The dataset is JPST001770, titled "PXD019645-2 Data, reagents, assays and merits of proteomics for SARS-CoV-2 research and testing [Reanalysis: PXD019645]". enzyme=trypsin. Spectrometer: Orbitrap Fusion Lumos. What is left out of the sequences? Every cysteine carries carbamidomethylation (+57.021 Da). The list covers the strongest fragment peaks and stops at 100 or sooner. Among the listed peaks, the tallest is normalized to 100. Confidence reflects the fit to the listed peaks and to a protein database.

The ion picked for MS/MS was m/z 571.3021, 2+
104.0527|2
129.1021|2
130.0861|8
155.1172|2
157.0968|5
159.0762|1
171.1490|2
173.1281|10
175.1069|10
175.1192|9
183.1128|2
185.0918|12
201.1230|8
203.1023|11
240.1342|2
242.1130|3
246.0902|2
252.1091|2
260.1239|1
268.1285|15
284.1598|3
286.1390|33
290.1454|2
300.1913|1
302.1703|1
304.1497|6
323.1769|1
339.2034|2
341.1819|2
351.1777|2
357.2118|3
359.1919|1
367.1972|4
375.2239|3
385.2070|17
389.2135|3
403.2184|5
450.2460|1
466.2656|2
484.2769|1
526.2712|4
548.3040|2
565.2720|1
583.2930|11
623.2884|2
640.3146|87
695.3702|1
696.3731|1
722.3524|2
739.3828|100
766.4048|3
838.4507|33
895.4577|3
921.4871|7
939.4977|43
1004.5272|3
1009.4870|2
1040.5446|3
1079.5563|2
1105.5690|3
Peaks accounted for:
y1: 175.12
y2: 290.15
y3: 389.21
y4: 526.27
y5: 583.29
y6: 640.31
y7: 739.38
y8: 838.45
y9: 939.50
y10: 1040.54
b2: 203.10
b3: 304.15
b4: 403.22
y6-17: 623.29
y7-17: 722.35
y9-18: 921.49
b2-18: 185.09
b3-18: 286.14
b4-18: 385.21
b5-18: 484.28
a2: 175.11
a4: 375.22
int(VG-28): 129.10
int(VG): 157.10
int(TV-28): 173.13
int(TV-18): 183.11
int(TV): 201.12
int(GGH): 252.11
int(TTV-18): 284.16
int(TVV): 300.19
int(TTV): 302.17
int(VGGH): 351.18
int(TVVG): 357.21
Match: TTTVVGGHVDR - 0.99
Modified residues: none
Chemical formula: C47H80N16O17
Explained intensity: 86%
Backbone bonds with an ion: 10 of 10
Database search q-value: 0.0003
Order taken from the database: none